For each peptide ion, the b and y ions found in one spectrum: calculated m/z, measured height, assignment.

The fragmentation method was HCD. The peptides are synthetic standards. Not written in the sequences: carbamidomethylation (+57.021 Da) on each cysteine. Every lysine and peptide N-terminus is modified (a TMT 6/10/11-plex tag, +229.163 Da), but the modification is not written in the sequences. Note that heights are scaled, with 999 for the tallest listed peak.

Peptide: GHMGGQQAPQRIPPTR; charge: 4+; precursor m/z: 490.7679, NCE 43
175.119/549 = y1
212.629/190 = b2^2
235.640/20 = y4^2
276.167/20 = y2
278.149/40 = b3^2
287.192/549 = b1
306.660/100 = b4^2
335.171/50 = b5^2
370.232/10 = y6^2
373.219/90 = y3
399.200/80 = b6^2
424.251/999 = b2
459.905/10 = b11^3
463.229/30 = b7^2
470.272/460 = y4
482.788/90 = y8^2
518.307/70 = y9^2
555.291/80 = b3
582.336/40 = y10^2
583.356/110 = y5
612.313/70 = b4
669.334/80 = b5
674.876/20 = y12^2
703.387/80 = y13^2
768.907/10 = y14^2
797.393/50 = b6
925.451/20 = b7

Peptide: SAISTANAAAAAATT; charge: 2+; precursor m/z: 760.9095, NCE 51
120.066/60 = y1
221.113/50 = y2
317.202/310 = b1
388.239/999 = b2
501.323/949 = b3
588.355/529 = b4
689.403/609 = b5
760.440/589 = b6
874.483/300 = b7
945.520/60 = b8

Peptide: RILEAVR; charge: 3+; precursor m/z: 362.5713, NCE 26
173.116/20 = y3^2
175.119/717 = y1
193.639/323 = b1^2
250.181/61 = b2^2
274.187/141 = y2
294.179/30 = y5^2
306.723/61 = b3^2
345.224/726 = y3
371.245/525 = b4^2
386.271/61 = b1
406.763/827 = b5^2
474.267/999 = y4
587.351/293 = y5
700.435/141 = y6
741.482/61 = b4
812.519/172 = b5

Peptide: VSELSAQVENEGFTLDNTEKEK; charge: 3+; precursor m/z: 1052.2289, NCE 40
329.239/440 = b1
376.276/370 = y1
416.271/240 = b2
431.792/130 = y3^2
496.313/40 = y4^2
505.318/200 = y2
545.313/899 = b3
546.837/70 = y5^2
603.858/390 = y6^2
658.397/679 = b4
661.372/80 = y7^2
717.914/70 = y8^2
745.429/799 = b5
768.438/90 = y9^2
816.466/589 = b6
841.972/40 = y10^2
862.576/230 = y3
870.483/80 = y11^2
935.004/30 = y12^2
944.525/999 = b7
991.619/130 = y4
1043.593/310 = b8
1056.547/20 = y14^2
1092.667/130 = y5
1172.636/220 = b9
1206.709/260 = y6
1286.679/80 = b10
1305.687/10 = y19^2
1321.736/180 = y7
1415.722/50 = b11
1434.820/100 = y8
1472.743/40 = b12
1535.868/90 = y9
1619.811/10 = b13
1682.937/20 = y10
1739.958/40 = y11

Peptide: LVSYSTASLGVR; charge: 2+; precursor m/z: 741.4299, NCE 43
175.119/839 = y1
274.187/50 = y2
331.209/130 = y3
343.254/999 = b1
442.323/410 = b2
444.293/100 = y4
529.355/390 = b3
531.325/90 = y5
602.362/70 = y6
692.418/170 = b4
703.410/70 = y7
779.450/210 = b5
790.442/90 = y8
880.498/130 = b6
951.535/70 = b7
953.505/60 = y9
1038.567/90 = b8
1040.537/150 = y10
1139.605/110 = y11

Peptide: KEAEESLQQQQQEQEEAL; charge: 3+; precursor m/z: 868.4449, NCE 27
132.102/90 = y1
203.139/120 = y2
332.182/50 = y3
358.739/20 = b2^2
458.779/40 = b4^2
461.224/50 = y4
523.300/90 = b5^2
566.816/180 = b6^2
587.428/20 = b1
589.283/50 = y5
623.358/490 = b7^2
687.387/909 = b8^2
718.325/30 = y6
751.417/889 = b9^2
815.446/999 = b10^2
879.475/979 = b11^2
943.505/609 = b12^2
1008.026/719 = b13^2
1045.593/40 = b5
1072.055/270 = b14^2
1136.577/170 = b15^2
1201.098/70 = b16^2
1245.709/40 = b7
1373.768/50 = b8

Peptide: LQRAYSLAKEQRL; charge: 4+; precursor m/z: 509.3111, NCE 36
314.211/208 = b3^2
343.254/125 = b1
349.729/42 = b4^2
416.262/375 = y3
431.261/42 = b5^2
471.313/83 = b2
474.777/125 = b6^2
487.303/250 = y6^2
497.313/291 = b9^3
531.319/333 = b7^2
540.328/999 = b10^3
543.845/166 = y7^2
564.663/83 = y12^3
566.837/42 = b8^2
583.014/250 = b11^3
587.361/416 = y8^2
668.893/166 = y9^2
704.411/208 = y10^2
861.514/42 = b5

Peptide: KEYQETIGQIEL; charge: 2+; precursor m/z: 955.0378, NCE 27
261.145/20 = y2
374.229/40 = y3
502.287/20 = y4
559.309/30 = y5
587.428/20 = b1
619.345/120 = b6^2
672.393/30 = y6
675.887/350 = b7^2
704.398/130 = b8^2
716.471/30 = b2
768.427/999 = b9^2
773.440/20 = y7
824.969/929 = b10^2
879.534/20 = b3
889.490/839 = b11^2
1007.593/30 = b4
1136.635/40 = b5
1237.683/60 = b6
1350.767/90 = b7
1407.788/30 = b8
1535.847/30 = b9
1648.931/10 = b10

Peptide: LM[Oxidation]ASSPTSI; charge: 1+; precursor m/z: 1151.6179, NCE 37
132.102/10 = y1
219.134/50 = y2
320.182/40 = y3
343.254/999 = b1
417.234/270 = y4
490.290/350 = b2
504.266/40 = y5
561.327/200 = b3
648.359/240 = b4
735.391/140 = b5
933.491/20 = b7
1020.523/10 = b8

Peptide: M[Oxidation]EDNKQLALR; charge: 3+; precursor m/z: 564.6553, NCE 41
175.119/999 = y1
288.203/64 = y2
359.240/85 = y3
377.206/21 = b1
472.324/128 = y4
479.324/42 = y6^2
536.345/638 = y7^2
546.792/106 = b5^2
593.859/191 = y8^2
600.383/106 = y5
610.821/106 = b6^2
658.380/340 = y9^2
667.363/42 = b7^2
702.881/42 = b8^2

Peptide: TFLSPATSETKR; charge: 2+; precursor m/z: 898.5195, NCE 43
175.119/569 = y1
331.218/999 = b1
478.286/829 = b2
532.377/110 = y2
559.822/40 = y8^2
591.370/350 = b3
603.338/30 = y9^2
633.424/200 = y3
678.402/210 = b4
846.492/60 = b6
849.499/60 = y5
1118.637/190 = y8
1205.669/80 = y9
1318.753/60 = y10
1465.821/40 = y11

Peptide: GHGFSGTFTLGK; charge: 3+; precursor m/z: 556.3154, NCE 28
241.140/10 = b3^2
273.694/30 = y3^2
314.674/40 = b4^2
324.218/20 = y4^2
358.190/60 = b5^2
376.276/100 = y1
386.701/90 = b6^2
397.752/10 = y5^2
424.251/30 = b2
433.297/999 = y2
437.224/280 = b7^2
481.272/30 = b3
510.759/110 = b8^2
546.381/450 = y3
561.282/210 = b9^2
617.825/30 = b10^2
628.340/60 = b4
646.335/10 = b11^2
647.429/330 = y4
715.372/30 = b5
772.394/40 = b6
794.497/80 = y5
873.442/60 = b7
895.545/10 = y6
952.567/10 = y7
1020.510/30 = b8
1121.558/10 = b9

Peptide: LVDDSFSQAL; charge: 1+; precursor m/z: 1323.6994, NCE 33
343.254/470 = b1
442.323/330 = b2
557.350/559 = b3
672.377/999 = b4
759.409/420 = b5
906.477/310 = b6
993.509/270 = b7
1121.568/340 = b8
1192.605/240 = b9